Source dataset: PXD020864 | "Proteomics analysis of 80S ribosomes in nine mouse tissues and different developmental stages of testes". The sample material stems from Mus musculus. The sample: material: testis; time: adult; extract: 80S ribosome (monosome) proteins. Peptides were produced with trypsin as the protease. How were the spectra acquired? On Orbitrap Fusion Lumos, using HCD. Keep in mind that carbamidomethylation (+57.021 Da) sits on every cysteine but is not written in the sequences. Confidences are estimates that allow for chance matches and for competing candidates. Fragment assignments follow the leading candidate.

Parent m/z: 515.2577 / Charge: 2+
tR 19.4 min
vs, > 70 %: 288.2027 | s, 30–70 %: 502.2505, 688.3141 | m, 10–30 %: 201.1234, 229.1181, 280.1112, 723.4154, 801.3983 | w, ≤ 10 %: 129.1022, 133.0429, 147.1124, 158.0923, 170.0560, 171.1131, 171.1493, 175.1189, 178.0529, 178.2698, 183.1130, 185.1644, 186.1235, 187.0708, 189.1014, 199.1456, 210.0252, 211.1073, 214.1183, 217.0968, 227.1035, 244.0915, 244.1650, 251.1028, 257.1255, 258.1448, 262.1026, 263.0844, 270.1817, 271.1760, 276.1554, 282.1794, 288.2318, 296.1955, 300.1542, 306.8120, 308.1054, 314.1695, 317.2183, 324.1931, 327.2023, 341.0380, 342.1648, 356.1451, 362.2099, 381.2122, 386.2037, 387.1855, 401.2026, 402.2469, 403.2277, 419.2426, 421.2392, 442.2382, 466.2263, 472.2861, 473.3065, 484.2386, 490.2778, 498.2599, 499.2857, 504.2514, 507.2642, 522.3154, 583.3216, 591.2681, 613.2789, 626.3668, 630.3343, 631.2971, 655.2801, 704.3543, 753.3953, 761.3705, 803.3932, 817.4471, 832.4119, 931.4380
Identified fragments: 129.1022 y1-H2O, 147.1124 y1, 201.1234 a2, 211.1073 b2-H2O, 229.1181 b2, 258.1448 y2-H2O, 270.1817 VIG internal, 276.1554 y2, 300.1542 IGE internal, 324.1931 b3-H2O, 356.1451 EPE internal, 381.2122 b4-H2O, 387.1855 y3-H2O, 401.2026 y7(2+), 484.2386 y4-H2O, 502.2505 y4, 613.2789 y5-H2O, 631.2971 y5, 688.3141 y6, 801.3983 y7
Possible peptides: {"EVIGEPEEK": "99%"}
Mods: none | Error: -1.7 ppm | Share of listed intensity explained: 40% | Backbone bonds with an ion: 6 of 8 | Protein: Calmegin (Clgn, P52194) | Protein positions: 552-560 | Organism: Mus musculus | Residues the ladder does not order: E1-V2, P6-E7